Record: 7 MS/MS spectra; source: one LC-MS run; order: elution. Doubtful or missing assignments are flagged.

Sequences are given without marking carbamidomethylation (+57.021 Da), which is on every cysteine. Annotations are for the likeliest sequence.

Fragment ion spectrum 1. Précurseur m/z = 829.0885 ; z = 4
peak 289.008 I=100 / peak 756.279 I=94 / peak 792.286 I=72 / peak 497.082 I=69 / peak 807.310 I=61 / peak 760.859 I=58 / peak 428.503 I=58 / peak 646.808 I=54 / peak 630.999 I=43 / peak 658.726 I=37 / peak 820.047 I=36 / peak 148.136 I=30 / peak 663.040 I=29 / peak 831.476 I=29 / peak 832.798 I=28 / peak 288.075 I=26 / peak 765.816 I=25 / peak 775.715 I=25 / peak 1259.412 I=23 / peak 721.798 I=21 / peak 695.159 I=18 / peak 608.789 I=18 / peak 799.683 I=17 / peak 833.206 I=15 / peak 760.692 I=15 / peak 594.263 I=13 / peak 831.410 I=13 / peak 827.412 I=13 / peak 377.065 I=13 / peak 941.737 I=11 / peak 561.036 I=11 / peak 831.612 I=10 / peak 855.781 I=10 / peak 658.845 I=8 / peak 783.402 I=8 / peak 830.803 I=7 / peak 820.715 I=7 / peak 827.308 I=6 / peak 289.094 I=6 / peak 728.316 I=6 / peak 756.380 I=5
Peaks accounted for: none
Possible identities: no confident match

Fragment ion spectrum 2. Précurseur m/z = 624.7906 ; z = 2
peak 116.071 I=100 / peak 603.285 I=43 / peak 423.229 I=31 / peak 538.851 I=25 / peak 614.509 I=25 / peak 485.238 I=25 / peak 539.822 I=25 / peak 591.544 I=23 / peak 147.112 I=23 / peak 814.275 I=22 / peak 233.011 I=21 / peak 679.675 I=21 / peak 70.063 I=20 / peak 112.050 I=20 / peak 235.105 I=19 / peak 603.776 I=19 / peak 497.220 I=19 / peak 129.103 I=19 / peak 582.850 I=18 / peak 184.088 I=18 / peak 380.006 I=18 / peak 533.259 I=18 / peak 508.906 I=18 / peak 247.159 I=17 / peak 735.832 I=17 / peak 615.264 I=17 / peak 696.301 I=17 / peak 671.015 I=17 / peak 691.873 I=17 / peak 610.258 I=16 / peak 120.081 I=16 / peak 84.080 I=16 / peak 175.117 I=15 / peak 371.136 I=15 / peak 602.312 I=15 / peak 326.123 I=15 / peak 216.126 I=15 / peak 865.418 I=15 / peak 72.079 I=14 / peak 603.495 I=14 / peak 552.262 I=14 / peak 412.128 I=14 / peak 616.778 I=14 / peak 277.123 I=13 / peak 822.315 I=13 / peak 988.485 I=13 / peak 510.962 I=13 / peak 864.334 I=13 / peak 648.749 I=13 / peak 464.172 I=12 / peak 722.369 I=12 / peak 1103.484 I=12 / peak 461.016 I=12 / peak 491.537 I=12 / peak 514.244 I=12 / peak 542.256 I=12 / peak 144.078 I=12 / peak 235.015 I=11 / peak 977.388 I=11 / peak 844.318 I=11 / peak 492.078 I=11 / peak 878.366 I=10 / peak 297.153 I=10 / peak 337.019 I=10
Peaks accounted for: none
Possible identities: no peptide assigned

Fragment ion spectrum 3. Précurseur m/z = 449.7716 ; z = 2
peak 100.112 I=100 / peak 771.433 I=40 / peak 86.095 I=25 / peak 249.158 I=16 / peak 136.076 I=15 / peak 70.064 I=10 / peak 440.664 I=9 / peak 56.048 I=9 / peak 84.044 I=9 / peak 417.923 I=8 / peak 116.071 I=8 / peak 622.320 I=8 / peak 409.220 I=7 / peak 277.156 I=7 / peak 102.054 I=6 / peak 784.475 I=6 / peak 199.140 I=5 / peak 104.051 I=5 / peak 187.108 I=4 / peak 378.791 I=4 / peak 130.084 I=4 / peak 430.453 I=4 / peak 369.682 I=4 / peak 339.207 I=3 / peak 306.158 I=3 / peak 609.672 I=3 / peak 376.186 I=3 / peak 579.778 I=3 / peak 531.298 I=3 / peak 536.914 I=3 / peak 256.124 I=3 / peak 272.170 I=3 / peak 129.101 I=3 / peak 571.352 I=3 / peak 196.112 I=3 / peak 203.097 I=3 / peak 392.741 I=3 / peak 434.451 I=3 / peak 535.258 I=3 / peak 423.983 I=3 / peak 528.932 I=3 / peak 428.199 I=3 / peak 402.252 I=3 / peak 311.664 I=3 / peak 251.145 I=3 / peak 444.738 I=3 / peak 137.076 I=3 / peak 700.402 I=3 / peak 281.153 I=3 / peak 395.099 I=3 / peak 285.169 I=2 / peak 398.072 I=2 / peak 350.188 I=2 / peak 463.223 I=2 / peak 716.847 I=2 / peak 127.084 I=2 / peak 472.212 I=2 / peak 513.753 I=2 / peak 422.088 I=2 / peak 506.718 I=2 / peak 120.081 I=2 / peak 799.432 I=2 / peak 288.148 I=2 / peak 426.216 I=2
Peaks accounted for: none
Possible identities: none found

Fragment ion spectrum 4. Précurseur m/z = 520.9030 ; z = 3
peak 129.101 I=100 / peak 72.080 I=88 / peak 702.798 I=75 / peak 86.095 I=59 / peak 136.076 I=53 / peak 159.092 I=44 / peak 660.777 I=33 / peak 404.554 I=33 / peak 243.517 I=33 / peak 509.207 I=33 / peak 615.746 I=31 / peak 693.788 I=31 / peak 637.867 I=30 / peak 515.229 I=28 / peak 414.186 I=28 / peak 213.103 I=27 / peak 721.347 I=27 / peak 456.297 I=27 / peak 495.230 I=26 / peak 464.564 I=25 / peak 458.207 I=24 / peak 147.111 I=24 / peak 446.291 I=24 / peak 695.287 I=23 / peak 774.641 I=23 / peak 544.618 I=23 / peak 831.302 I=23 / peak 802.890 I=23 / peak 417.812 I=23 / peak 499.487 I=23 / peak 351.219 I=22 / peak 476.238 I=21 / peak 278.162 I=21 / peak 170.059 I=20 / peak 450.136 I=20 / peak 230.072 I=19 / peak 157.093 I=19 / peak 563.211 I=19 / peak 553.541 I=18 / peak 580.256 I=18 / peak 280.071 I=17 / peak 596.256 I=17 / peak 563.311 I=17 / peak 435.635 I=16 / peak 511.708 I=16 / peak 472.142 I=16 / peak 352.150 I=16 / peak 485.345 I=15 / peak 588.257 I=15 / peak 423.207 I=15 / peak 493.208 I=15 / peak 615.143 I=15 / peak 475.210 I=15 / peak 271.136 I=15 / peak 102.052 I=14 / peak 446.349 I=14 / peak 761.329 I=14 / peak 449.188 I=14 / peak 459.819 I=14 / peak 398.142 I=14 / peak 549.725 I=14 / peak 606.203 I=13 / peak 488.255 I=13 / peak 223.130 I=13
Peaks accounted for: none
Possible identities: none found

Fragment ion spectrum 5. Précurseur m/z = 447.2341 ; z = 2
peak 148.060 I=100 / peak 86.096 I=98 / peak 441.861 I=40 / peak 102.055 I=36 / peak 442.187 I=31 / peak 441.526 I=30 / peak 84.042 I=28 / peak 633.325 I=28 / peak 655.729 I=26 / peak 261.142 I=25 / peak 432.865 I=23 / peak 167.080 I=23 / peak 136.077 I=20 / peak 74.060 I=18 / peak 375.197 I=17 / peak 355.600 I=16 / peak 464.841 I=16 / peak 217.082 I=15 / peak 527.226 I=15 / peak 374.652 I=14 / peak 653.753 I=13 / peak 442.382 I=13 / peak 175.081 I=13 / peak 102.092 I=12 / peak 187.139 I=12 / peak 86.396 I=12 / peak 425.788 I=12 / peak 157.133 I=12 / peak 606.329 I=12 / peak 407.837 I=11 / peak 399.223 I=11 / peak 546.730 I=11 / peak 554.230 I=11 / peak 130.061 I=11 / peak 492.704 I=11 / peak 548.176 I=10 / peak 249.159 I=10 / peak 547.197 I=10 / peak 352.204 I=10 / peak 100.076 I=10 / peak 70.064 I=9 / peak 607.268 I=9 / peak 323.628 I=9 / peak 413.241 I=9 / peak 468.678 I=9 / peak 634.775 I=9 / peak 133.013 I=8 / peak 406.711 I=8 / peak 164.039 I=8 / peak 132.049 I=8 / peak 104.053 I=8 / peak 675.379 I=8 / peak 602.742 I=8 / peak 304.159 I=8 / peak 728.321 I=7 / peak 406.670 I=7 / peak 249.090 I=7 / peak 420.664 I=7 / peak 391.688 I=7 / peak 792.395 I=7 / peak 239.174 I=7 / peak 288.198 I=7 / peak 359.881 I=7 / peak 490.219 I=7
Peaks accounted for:
148.060 → y1
261.142 → y2
413.241 → b4
633.325 → b6
157.133 → a2
86.096 → L/I immonium
102.055 → E immonium
136.077 → Y immonium
Possible identities: {"LADLGYLE": "unlikely"}

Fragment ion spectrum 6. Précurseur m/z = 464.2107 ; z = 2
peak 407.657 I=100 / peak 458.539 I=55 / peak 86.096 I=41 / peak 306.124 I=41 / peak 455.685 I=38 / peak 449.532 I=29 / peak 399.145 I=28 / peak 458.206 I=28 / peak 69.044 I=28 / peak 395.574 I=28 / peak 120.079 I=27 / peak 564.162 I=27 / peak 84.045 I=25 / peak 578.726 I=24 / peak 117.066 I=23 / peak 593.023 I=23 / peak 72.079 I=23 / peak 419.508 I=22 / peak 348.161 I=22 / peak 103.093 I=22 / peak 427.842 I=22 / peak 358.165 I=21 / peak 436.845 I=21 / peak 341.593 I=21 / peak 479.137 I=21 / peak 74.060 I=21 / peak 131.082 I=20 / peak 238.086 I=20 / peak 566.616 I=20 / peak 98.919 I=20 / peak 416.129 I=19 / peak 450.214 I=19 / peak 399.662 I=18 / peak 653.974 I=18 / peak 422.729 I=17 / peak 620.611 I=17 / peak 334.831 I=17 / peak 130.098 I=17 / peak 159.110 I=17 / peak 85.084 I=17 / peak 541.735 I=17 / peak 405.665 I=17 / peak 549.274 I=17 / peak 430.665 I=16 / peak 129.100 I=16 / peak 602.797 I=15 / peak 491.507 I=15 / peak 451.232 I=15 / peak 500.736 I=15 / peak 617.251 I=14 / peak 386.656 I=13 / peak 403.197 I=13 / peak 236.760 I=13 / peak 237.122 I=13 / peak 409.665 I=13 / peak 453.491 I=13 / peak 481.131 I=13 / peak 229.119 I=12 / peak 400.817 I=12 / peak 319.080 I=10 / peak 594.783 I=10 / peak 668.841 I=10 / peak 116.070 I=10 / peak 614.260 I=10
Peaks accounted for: none
Possible identities: unknown

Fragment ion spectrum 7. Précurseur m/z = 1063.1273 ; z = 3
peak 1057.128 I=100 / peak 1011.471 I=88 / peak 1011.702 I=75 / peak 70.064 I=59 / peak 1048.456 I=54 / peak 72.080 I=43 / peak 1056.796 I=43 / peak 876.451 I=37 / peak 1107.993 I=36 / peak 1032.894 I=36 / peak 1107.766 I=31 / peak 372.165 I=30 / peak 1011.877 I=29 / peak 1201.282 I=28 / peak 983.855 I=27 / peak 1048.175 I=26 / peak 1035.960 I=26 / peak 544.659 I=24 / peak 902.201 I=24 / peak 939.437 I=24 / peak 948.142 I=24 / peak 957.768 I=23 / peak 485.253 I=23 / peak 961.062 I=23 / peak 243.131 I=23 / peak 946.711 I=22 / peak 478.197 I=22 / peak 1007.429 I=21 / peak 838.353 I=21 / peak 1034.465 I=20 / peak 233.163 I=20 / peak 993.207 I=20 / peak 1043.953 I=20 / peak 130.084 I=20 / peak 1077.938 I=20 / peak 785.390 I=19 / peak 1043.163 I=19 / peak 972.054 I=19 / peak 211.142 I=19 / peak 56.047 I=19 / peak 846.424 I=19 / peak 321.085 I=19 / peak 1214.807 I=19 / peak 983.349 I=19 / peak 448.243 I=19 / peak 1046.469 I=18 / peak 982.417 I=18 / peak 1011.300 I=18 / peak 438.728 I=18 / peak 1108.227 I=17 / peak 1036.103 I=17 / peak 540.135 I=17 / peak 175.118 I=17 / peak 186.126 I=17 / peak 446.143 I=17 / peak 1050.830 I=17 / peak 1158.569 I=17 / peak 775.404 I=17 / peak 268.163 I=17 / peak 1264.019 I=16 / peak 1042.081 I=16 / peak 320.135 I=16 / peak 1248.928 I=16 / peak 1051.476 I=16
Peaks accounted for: none
Possible identities: no peptide assigned

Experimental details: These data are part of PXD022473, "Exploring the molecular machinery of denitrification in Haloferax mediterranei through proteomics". This one is from Haloferax mediterranei ATCC 33500. The sample: strain: R-4 (ATCC 33500); material: membrane fraction (detergent micelles); genotype: wild type; treatment: anaerobic with 50 mM nitrate (denitrifying); time: 6 days anaerobic incubation; medium: 20% salt water with 0.5% yeast extract; extract: Triton X-100 solubilised membrane proteins; method: reversed-phase peptide LC, positive ESI QTOF, Auto MS/MS. Digestion was done with trypsin. Fragment ions were generated by CID.